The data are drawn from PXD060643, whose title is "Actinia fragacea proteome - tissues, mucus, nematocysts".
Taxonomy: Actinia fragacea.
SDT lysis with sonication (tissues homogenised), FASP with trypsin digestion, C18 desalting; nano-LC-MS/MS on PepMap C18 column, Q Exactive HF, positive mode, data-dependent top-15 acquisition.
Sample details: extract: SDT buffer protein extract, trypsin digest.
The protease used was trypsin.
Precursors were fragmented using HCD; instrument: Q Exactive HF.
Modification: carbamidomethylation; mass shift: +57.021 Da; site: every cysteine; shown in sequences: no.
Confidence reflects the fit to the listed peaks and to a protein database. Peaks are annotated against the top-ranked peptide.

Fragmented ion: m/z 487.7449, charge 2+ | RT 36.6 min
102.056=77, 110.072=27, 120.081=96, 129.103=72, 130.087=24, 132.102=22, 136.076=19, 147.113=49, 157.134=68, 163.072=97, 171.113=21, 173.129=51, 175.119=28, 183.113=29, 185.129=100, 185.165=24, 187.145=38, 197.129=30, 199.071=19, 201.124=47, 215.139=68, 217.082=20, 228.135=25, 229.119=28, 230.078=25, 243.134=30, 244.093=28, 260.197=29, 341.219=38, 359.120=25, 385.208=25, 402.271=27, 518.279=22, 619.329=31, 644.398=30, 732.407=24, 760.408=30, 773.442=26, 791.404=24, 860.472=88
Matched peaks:
m/z 163.072: y2 +SG
m/z 185.129: b2 +IA
m/z 341.219: b4 +VG
m/z 157.134: a2
m/z 102.056: immonium E
Top hit: IAVGIDNESG
Conf.: 70%
Alternatives: none of these (30%)
Observed mass: 973.475 Da